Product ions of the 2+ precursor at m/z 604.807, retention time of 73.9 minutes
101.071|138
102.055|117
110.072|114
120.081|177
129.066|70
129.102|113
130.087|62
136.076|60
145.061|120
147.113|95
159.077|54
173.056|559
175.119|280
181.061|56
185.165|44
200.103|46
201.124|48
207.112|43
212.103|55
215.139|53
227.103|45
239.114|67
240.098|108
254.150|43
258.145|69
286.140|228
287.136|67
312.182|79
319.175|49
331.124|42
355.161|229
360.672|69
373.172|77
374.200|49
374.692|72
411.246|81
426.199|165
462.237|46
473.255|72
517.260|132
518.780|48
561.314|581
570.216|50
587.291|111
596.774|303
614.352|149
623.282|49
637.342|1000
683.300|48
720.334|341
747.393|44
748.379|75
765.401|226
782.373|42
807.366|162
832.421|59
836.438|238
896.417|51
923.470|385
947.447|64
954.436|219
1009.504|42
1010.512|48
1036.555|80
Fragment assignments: y5 637.342; b1 173.056; y8 923.470; y1 175.119; y7 836.438; b3-H2O 355.161; b2 286.140; y6 765.401; b4-H2O 426.199; Imm-Q 101.071; a1 145.061; Imm-E 102.055; Imm-H 110.072; y3 411.246; y9 1036.555; b3 373.172; y6-NH3 748.379; y6-NH3++ 374.692; a2 258.145; SAQ internal 287.136; SA internal 159.077; y6-H2O++ 374.200; y5++ 319.175; LS internal 201.124; y9++ 518.780; y8++ 462.237; AQ internal 200.103; PE internal 227.103; y6-H2O 747.393
Rank 1: (carb)-ELSAQPEVHR (prob. 99%)
Modifications: carbamylation on the N-terminus
Elemental formula: C50H81N17O18
Monoisotopic mass: 1207.5945 Da
Source protein: Phosphatidylinositol-3-phosphatase SAC1 (SACM1L, Q9NTJ5)
Protein positions: 175-184
Species: Homo sapiens
Stretches of unproven order: P6-E7, V8-H9
Probable co-eluting peptide: QQFSPSMTER, 2+, precursor 605.78. Ions: y5 623.282; y6 720.334; y7 807.366; y8 954.436

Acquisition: This one is from Homo sapiens. Protein cleavage by trypsin. Fragmentation = HCD.